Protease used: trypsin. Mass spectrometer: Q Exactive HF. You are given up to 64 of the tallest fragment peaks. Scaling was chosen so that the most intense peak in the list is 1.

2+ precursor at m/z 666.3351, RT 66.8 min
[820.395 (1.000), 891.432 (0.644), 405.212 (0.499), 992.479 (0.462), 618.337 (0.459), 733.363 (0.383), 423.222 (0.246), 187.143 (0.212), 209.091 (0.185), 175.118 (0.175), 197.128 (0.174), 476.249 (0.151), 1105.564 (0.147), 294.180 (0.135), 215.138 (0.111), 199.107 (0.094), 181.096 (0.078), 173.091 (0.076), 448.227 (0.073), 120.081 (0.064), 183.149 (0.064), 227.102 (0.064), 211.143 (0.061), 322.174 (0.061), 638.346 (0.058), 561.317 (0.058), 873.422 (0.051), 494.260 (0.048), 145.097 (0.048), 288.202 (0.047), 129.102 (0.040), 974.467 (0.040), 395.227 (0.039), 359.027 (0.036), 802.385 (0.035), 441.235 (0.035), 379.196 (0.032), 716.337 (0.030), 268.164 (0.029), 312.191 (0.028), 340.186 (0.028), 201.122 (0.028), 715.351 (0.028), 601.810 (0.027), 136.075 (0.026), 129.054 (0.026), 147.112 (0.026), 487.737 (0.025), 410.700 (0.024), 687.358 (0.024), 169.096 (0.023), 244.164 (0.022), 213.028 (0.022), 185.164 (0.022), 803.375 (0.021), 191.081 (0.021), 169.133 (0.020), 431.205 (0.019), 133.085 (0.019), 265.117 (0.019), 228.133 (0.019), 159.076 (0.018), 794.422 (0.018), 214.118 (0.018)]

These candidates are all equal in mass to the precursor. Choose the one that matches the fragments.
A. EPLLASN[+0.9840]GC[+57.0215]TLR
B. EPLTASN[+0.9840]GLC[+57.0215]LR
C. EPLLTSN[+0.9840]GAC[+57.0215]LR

Pick B, EPLTASN[+0.9840]GLC[+57.0215]LR. Matches (b and y ions) = 7 for A, 15 for B and 8 for C.

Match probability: 99%
Peak labels: TA-CO internal at 145.097; AS internal at 159.076; TA internal at 173.091; y1 at 175.118; PL-CO internal at 183.149; LT-CO internal at 187.143; LT-H2O internal at 197.128; a2 at 199.107; b2-H2O at 209.091; PL internal at 211.143; LT internal at 215.138; b2 at 227.102; y2 at 288.202; a3 at 312.191; b3-H2O at 322.174; b3 at 340.186; y7++ at 410.700; b4-H2O at 423.222; y3-NH3 at 431.205; b4 at 441.235; y3 at 448.227; y9-H2O++ at 487.737; b5-H2O at 494.260; y4 at 561.317; y11++ at 601.810; y5 at 618.337; y6-NH3 at 716.337; y6 at 733.363; y7-H2O at 802.385; y7-NH3 at 803.375; y7 at 820.395; y8-H2O at 873.422; y8 at 891.432; y9-H2O at 974.467; y9 at 992.479; y10 at 1105.564